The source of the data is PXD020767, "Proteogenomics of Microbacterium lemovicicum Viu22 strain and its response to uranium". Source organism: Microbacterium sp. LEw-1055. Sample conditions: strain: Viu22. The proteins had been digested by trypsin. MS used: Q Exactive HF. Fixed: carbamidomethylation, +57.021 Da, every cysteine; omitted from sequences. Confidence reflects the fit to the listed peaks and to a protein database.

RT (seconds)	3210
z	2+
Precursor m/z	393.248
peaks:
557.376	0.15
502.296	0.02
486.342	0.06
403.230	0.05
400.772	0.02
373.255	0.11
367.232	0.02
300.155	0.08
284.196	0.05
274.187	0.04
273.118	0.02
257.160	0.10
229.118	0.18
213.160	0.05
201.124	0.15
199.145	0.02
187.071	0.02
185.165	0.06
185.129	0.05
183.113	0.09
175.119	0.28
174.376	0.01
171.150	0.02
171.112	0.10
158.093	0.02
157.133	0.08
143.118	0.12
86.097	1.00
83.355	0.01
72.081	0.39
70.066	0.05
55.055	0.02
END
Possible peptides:
- LDALVVR - 99%
Calculated mass: 784.4807 Da
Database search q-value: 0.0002
Order not shown by the fragments: L1-D2
Annotated peaks:
72.081 immonium V
86.097 immonium L/I
157.133 internal-AL-CO
158.093 y1-NH3
171.150 internal-VV-CO
175.119 y1
185.129 internal-AL
185.165 internal-LV-CO
187.071 internal-DA
199.145 internal-VV
201.124 a2
213.160 internal-LV
229.118 b2
257.160 y2-NH3
274.187 y2
284.196 internal-ALV
300.155 b3
373.255 y3
486.342 y4
557.376 y5